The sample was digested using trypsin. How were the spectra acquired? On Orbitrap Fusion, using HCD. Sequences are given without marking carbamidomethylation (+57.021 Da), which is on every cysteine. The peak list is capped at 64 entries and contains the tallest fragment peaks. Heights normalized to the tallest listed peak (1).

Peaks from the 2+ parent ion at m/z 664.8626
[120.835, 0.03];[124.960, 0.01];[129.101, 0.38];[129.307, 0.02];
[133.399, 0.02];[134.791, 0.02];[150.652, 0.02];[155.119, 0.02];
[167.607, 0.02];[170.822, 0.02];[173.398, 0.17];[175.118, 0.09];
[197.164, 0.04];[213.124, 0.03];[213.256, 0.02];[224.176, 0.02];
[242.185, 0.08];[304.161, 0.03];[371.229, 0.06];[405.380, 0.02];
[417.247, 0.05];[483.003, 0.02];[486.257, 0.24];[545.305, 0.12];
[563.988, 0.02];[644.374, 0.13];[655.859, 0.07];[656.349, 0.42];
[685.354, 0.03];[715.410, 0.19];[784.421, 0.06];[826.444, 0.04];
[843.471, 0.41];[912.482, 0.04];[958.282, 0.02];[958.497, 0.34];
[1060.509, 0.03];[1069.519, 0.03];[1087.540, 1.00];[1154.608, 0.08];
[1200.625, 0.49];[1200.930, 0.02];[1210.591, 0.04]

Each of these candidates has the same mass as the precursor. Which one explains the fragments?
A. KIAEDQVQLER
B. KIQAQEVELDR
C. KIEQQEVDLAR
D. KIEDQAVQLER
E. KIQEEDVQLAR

The answer is D.

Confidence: 0.99
Peak annotations: y1+ +R = 175.12, y2+ +E = 304.16, y3+ +L = 417.25, y4+ +Q = 545.31, y5+ +V = 644.37, y6+ +A = 715.41, y7+ +Q = 843.47, y8+ +D = 958.50, y9+ +E = 1087.54, y10+ +I = 1200.63, b2+ +KI = 242.19, b3+ +E = 371.23, b4+ +D = 486.26, b6+ +QA = 685.35, b7+ +V = 784.42, b8+ +Q = 912.48, b10+ +LE = 1154.61, y7-NH3+ = 826.44, y9-H2O+ = 1069.52, b2-H2O+ = 224.18, parent-H2O++ = 655.86, parent-NH3++ = 656.35